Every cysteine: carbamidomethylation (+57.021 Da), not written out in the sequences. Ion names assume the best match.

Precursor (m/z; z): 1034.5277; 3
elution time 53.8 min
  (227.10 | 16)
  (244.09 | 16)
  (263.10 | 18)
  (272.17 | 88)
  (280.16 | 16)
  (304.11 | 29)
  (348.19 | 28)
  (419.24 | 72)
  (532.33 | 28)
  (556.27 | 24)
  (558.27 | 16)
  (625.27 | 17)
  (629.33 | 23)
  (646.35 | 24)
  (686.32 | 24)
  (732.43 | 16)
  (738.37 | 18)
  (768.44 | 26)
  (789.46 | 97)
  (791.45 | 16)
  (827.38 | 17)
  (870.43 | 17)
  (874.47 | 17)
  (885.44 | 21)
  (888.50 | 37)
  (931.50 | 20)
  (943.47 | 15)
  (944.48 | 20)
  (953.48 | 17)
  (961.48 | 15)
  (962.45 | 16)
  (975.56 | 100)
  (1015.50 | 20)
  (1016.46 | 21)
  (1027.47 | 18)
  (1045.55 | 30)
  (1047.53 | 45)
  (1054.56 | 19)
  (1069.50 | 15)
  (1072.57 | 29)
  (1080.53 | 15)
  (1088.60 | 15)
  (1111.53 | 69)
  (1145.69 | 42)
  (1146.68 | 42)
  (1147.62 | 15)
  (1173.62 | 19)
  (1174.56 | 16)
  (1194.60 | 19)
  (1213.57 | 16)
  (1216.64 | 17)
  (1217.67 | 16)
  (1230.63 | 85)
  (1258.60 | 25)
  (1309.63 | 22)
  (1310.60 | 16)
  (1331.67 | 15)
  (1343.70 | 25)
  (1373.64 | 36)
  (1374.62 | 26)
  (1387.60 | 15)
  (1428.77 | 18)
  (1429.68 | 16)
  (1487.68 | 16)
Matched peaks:
272.17 → y2
419.24 → y3
532.33 → y4
732.43 → y6
789.46 → y7
975.56 → y9
1145.69 → y11
348.19 → b3
1428.77 → y14-NH3
1146.68 → y11 iso1
Match: IAYLNGLDSPIAGADGQNDAGLSVGSLLFPR, probability 90%
Mods: none; Mass error: -7.0 ppm; Intensity explained: 31%; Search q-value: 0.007; From protein: Choloylglycine hydrolase/NAAA C-terminal domain-containing protein (PMEA_00025239, A0AAU9XLN9); Neutral mass: 3100.561 Da

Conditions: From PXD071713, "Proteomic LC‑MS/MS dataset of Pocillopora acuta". The biological source of the sample is Pocillopora acuta. Sample details: material: whole larvae (pool of 10); time: stage 4 settler. Protease for the digest: trypsin. The mass spectrometer used was Q Exactive HF, with HCD as the fragmentation method.